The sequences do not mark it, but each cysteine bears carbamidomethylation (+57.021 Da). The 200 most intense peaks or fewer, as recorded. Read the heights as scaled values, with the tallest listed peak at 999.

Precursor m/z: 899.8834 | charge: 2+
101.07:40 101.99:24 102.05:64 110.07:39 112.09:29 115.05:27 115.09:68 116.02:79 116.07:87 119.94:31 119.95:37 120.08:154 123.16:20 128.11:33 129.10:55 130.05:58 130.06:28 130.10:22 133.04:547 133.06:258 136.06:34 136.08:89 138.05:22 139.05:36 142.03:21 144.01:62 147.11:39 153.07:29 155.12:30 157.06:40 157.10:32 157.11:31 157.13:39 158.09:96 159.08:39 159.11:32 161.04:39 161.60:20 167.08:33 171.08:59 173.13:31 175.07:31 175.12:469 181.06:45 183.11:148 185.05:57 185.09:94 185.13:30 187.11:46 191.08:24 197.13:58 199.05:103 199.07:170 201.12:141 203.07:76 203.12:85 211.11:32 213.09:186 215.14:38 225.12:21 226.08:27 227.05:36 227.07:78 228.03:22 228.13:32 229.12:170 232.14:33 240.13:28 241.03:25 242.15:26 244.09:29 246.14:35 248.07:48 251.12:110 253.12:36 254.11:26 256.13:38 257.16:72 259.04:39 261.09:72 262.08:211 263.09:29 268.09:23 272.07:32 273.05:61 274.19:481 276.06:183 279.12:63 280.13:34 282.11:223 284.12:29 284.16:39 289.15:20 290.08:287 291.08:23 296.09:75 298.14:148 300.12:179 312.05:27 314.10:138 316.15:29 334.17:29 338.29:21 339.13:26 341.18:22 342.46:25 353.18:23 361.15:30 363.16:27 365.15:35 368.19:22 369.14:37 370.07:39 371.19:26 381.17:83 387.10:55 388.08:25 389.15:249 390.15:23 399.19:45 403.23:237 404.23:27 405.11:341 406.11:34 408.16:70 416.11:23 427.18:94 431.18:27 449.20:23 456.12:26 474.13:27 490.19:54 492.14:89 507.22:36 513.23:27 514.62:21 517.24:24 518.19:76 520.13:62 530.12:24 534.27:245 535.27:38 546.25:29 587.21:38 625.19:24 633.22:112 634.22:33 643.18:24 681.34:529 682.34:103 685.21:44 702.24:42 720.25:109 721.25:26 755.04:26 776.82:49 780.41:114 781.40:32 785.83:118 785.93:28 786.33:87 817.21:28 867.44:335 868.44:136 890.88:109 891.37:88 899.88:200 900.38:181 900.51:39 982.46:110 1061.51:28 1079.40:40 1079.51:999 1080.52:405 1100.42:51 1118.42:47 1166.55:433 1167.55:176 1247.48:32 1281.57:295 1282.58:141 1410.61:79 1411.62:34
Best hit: LDCEDSPDSVFMEVR
P(correct): 99%
Chemical formula: C74H115N19O29S2; Theoretical neutral mass: 1797.7550 Da; Precursor mass error: -1.5 ppm; Explained intensity: 72%; Bond coverage: 13 of 14; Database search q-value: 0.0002; Order not fixed by the main ion series: L1-D2
Marked peaks: 102.05 is E immonium, 112.09 is R-NH3 immonium, 120.08 is F immonium, 133.04 is C(cam) immonium, 157.10 is int SP-CO, 157.11 is y1-H2O, 158.09 is y1-NH3, 159.11 is int SV-CO, 167.08 is int SP-H2O, 175.07 is int DS-CO, 175.12 is y1, 185.05 is int DS-H2O, 185.09 is int SP, 187.11 is int SV, 201.12 is a2, 203.07 is int DS, 211.11 is b2-H2O, 213.09 is int PD, 229.12 is b2, 248.07 is int DC-CO, 251.12 is int FM-CO, 257.16 is y2-NH3, 261.09 is int ME, 262.08 is int CE-CO, 263.09 is int CE-CO iso1, 272.07 is int CE-H2O, 274.19 is y2, 276.06 is int DC, 279.12 is int FM, 282.11 is int DSP-H2O, 290.08 is int CE, 291.08 is int CE iso1, 300.12 is int DSP, 334.17 is int SVF, 361.15 is a3, 387.10 is int DCE-H2O, 389.15 is b3, 390.15 is int FME-H2O, 399.19 is int PDSV, 403.23 is y3, 404.23 is y3 iso1, 405.11 is int DCE, 406.11 is int DCE iso1, 408.16 is int FME, 449.20 is int DSVF, 490.19 is a4, 492.14 is int CEDS, 507.22 is int VFME, 517.24 is y4-NH3, 518.19 is b4, 520.13 is int DCED, 534.27 is y4, 535.27 is y4 iso1, 546.25 is int PDSVF, 633.22 is b5, 634.22 is b5 iso1, 681.34 is y5, 682.34 is y5 iso1, 702.24 is b6-H2O, 720.25 is b6, 721.25 is b6 iso1, 776.82 is y13-H2O++, 780.41 is y6, 781.40 is y6 iso1, 785.83 is y13++, 786.33 is y13++ iso1, 867.44 is y7, 868.44 is y7 iso1, 890.88 is parent-H2O++, 891.37 is parent-H2O++ iso1, 899.88 is parent++, 900.38 is parent++ iso1, 982.46 is y8, 1061.51 is y9-H2O, 1079.51 is y9, 1080.52 is y9 iso1, 1100.42 is b10-H2O, 1118.42 is b10, 1166.55 is y10, 1167.55 is y10 iso1, 1247.48 is b11-H2O, 1281.57 is y11, 1282.58 is y11 iso1, 1410.61 is y12, 1411.62 is y12 iso1

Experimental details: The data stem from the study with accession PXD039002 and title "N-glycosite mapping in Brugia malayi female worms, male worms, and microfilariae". The biological material was derived from Brugia malayi. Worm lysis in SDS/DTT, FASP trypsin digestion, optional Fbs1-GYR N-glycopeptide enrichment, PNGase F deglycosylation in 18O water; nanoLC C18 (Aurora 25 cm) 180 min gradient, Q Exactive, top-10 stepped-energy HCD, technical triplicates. Experimental condition: material: microfilariae; time: microfilariae; treatment: PNGase F deglycosylation in 18O water; extract: total tryptic peptides (no enrichment). Digestion of the proteins employed trypsin. Acquisition: HCD on Q Exactive.